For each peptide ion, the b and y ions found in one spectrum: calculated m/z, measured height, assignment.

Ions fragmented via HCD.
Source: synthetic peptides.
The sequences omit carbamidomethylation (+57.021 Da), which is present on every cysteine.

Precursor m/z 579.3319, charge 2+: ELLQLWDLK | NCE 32
m=147.113;h=28 y1, m=243.134;h=74 b2, m=260.197;h=84 y2, m=281.155;h=1 y4^2+, m=356.218;h=8 b3
m=375.224;h=53 y3, m=401.727;h=2 y6^2+, m=458.269;h=5 y7^2+, m=484.277;h=5 b4, m=561.303;h=78 y4
m=597.361;h=2 b5, m=674.387;h=100 y5, m=802.446;h=51 y6, m=915.530;h=57 y7, m=1028.614;h=2 y8

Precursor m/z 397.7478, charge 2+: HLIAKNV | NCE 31
m=118.086;h=11 y1, m=232.129;h=11 y2, m=251.150;h=100 b2, m=339.208;h=9 b6^2+, m=360.224;h=9 y3
m=364.234;h=35 b3, m=431.261;h=9 y4, m=435.271;h=34 b4, m=544.345;h=6 y5, m=563.366;h=15 b5
m=657.429;h=6 y6

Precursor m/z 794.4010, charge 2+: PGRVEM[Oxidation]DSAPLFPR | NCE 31
m=175.119;h=13 y1, m=272.172;h=20 y2, m=311.183;h=12 b3, m=410.251;h=3 b4, m=419.240;h=3 y3
m=480.216;h=3 b9^2+, m=528.743;h=7 b10^2+, m=539.294;h=19 b5, m=585.285;h=3 b11^2+, m=629.377;h=16 y5
m=700.414;h=11 y6, m=717.364;h=3 y12^2+, m=787.446;h=100 y7, m=801.356;h=41 b7, m=902.473;h=9 y8
m=959.425;h=12 b9, m=1049.508;h=8 y9, m=1169.562;h=9 b11, m=1316.630;h=10 b12

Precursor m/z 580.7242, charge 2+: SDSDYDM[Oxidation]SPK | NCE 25
m=147.113;h=11 y1, m=203.066;h=95 b2, m=244.166;h=14 y2, m=290.098;h=21 b3, m=331.198;h=16 y3
m=405.125;h=16 b4, m=478.233;h=21 y4, m=479.695;h=41 y8^2+, m=537.208;h=10 y9^2+, m=568.189;h=12 b5
m=593.260;h=44 y5, m=756.323;h=74 y6, m=871.350;h=43 y7, m=958.382;h=100 y8

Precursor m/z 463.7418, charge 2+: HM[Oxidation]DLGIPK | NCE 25
m=147.113;h=5 y1, m=244.166;h=100 y2, m=285.102;h=7 b2, m=400.129;h=7 b3, m=414.271;h=2 y4
m=513.213;h=3 b4, m=527.355;h=8 y5, m=570.234;h=13 b5, m=642.382;h=8 y6, m=683.318;h=75 b6
m=789.417;h=11 y7

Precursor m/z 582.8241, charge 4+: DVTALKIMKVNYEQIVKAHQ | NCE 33
m=147.076;h=57 y1, m=215.103;h=47 b2, m=284.135;h=22 y2, m=291.672;h=4 y5^2+, m=316.150;h=9 b3
m=355.172;h=18 y3, m=387.187;h=8 b4, m=412.243;h=5 y7^2+, m=483.267;h=27 y4, m=500.271;h=5 b5
m=500.797;h=3 b9^2+, m=529.949;h=3 y13^3+, m=545.292;h=3 b14^3+, m=558.296;h=8 y9^2+, m=567.643;h=5 y14^3+
m=582.336;h=84 y5, m=582.987;h=25 b15^3+, m=610.342;h=18 y15^3+, m=615.317;h=14 y10^2+, m=628.366;h=4 b6
m=648.036;h=24 y16^3+, m=664.852;h=13 y11^2+, m=671.715;h=20 y17^3+, m=695.420;h=19 y6, m=705.398;h=100 y18^3+
m=728.073;h=8 b19^3+, m=728.899;h=16 y12^2+, m=741.451;h=4 b7, m=753.405;h=5 b13^2+, m=794.419;h=17 y13^2+
m=817.435;h=10 b14^2+, m=823.478;h=9 y7, m=850.961;h=24 y14^2+, m=872.491;h=5 b8, m=915.009;h=10 y15^2+
m=952.521;h=11 y8, m=971.551;h=5 y16^2+